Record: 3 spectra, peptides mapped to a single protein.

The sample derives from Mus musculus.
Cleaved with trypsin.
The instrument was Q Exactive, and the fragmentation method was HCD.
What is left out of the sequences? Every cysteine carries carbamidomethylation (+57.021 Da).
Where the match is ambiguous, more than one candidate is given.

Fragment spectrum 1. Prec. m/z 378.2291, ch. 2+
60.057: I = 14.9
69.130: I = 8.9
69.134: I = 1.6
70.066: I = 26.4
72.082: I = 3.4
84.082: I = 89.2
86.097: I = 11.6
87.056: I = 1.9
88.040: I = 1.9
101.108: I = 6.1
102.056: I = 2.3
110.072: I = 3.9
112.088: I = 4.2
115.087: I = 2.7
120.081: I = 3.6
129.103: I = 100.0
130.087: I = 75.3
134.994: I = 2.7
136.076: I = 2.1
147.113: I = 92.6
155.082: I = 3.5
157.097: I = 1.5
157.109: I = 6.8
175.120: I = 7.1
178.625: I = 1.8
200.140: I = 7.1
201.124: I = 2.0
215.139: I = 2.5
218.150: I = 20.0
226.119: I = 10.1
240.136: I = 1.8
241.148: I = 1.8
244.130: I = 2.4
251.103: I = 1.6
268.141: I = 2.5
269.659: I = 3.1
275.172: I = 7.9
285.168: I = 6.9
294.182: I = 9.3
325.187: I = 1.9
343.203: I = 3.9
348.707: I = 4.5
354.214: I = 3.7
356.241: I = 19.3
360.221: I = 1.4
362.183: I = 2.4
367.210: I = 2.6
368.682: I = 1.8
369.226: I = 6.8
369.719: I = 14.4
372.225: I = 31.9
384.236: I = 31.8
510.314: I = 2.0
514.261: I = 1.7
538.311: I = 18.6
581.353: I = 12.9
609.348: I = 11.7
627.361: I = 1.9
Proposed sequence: RQVPGAK
Confidence: 0.99
Assignments: P immonium = 70.066, V immonium = 72.082, K-NH3 immonium = 84.082, K immonium = 101.108, R-NH3 immonium = 112.088, y1-H2O+ = 129.103, y1-NH3+ = 130.087, y1+ = 147.113, internal PG = 155.082, y2-H2O+ = 200.140, y2-NH3+ = 201.124, y2+ = 218.150, internal PGA = 226.119, b4++ = 241.148, b2-NH3+ = 268.141, b5++ = 269.659, y3+ = 275.172, b2+ = 285.168, internal QVP = 325.187, y4-H2O+ = 354.214, a3+ = 356.241, b3-NH3+ = 367.210, precursor-H2O++ = 369.226, precursor-NH3++ = 369.719, y4+ = 372.225, b3+ = 384.236, a5+ = 510.314, b5+ = 538.311, a6+ = 581.353, b6+ = 609.348

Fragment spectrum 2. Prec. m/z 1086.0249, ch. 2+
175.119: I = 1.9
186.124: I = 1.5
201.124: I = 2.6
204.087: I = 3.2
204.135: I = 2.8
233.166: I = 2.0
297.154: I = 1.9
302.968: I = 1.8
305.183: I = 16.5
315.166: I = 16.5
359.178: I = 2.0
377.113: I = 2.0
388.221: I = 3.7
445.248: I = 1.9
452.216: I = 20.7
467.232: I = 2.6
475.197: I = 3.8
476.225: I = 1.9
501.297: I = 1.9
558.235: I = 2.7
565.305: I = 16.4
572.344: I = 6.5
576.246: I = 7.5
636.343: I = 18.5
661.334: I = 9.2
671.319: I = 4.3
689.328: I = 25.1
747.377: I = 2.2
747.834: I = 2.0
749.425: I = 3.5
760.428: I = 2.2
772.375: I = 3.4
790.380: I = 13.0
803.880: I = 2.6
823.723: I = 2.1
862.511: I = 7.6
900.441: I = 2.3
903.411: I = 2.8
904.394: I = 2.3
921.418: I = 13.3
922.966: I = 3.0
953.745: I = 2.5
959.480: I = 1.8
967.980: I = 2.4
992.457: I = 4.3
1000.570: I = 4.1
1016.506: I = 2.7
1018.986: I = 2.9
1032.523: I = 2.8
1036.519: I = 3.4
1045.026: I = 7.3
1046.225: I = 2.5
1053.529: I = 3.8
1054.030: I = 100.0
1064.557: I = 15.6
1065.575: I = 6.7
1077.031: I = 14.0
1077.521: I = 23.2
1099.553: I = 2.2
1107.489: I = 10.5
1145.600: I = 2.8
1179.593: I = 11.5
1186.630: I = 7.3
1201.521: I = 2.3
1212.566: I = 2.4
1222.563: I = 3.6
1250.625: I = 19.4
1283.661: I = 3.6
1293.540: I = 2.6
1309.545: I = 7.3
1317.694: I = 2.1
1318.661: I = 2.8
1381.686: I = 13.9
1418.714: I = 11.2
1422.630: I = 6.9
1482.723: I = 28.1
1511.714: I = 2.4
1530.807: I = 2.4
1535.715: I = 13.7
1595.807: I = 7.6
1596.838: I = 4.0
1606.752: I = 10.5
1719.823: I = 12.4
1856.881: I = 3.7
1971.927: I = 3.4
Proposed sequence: KADCTITMADSDLLALM[Oxidation]TGK
Confidence: 0.99
Assignments: y2-H2O+ = 186.124, y2+ = 204.135, b3-H2O+ = 297.154, y3+ = 305.183, b3+ = 315.166, internal DCT = 377.113, y4-CH4SO+ = 388.221, internal LALM[Oxidation] = 445.248, y4+ = 452.216, b4+ = 475.197, b5-H2O+ = 558.235, y5+ = 565.305, y6-CH4SO+ = 572.344, b5+ = 576.246, y6+ = 636.343, a6+ = 661.334, b6-H2O+ = 671.319, b6+ = 689.328, y7+ = 749.425, b7-H2O+ = 772.375, b7+ = 790.380, b15++ = 803.880, y8+ = 862.511, b8-H2O+ = 903.411, b8-NH3+ = 904.394, b8+ = 921.418, b9+ = 992.457, y10-CH4SO+ = 1000.570, precursor-CH4SO++ = 1054.030, y10+ = 1064.557, precursor-H2O++ = 1077.031, precursor-NH3++ = 1077.521, b10+ = 1107.489, y11+ = 1179.593, y12-CH4SO+ = 1186.630, y12+ = 1250.625, b12+ = 1309.545, y13+ = 1381.686, b13+ = 1422.630, y14+ = 1482.723, b14+ = 1535.715, y15+ = 1595.807, b15+ = 1606.752, b16+ = 1719.823, y17+ = 1856.881, y18+ = 1971.927

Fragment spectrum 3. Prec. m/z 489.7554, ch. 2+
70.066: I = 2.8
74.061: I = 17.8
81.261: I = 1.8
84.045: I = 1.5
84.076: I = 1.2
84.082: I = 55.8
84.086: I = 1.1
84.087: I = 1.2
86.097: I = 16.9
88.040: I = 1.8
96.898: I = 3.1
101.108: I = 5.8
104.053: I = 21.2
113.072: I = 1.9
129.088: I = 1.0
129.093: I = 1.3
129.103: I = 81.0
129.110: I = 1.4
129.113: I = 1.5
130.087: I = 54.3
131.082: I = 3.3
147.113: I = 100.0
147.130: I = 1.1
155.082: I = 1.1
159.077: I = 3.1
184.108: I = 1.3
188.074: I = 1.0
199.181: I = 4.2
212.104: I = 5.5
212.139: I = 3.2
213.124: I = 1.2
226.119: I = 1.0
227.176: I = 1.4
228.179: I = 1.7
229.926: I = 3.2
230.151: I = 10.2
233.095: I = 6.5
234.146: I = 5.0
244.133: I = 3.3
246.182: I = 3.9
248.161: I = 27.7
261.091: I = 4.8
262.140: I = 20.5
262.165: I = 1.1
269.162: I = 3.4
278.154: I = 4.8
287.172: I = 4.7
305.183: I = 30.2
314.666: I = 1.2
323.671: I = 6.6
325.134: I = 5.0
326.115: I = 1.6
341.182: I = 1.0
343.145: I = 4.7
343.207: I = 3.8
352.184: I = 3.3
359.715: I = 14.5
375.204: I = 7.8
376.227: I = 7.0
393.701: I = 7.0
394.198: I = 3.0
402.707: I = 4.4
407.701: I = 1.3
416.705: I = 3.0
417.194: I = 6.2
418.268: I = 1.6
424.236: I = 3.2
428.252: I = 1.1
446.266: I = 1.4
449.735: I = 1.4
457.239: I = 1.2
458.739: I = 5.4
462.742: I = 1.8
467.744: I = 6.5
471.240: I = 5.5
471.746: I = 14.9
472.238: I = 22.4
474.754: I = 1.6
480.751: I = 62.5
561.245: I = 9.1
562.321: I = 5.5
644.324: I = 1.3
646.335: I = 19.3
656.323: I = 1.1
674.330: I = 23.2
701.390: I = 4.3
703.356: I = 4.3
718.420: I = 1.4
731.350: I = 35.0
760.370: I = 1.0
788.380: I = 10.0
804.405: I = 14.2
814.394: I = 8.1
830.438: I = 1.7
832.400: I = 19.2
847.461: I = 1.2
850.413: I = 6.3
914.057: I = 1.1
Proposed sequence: MERGSIGTK
Confidence: 0.99
Assignments: T immonium = 74.061, E-H2O immonium = 84.045, K-NH3 immonium = 84.082, L/I immonium = 86.097, K immonium = 101.108, M immonium = 104.053, y1-H2O+ = 129.103, R immonium = 129.113, y1-NH3+ = 130.087, internal GT-CO = 131.082, y1+ = 147.113, internal GT = 159.077, y2-H2O+ = 230.151, a2+ = 233.095, y2+ = 248.161, b2+ = 261.091, y3-H2O+ = 287.172, y3+ = 305.183, y7++ = 359.715, b8-H2O++ = 407.701, b8++ = 416.705, b3+ = 417.194, y4+ = 418.268, y8++ = 424.236, precursor-H2O++ = 480.751, b5+ = 561.245, y6+ = 562.321, a6+ = 646.335, b6-H2O+ = 656.323, b6+ = 674.330, y7-NH3+ = 701.390, a7+ = 703.356, y7+ = 718.420, b7+ = 731.350, a8+ = 804.405, b8-H2O+ = 814.394, y8-NH3+ = 830.438, b8+ = 832.400, y8+ = 847.461

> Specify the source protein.
Sterol carrier protein 2 (Scp2, P32020).

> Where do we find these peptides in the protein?
MERGSIGTK (124-132), RQVPGAK (379-385), KADCTITMADSDLLALMTGK (492-511).

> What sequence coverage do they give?
They cover 7% of the protein, 36 of its 547 residues.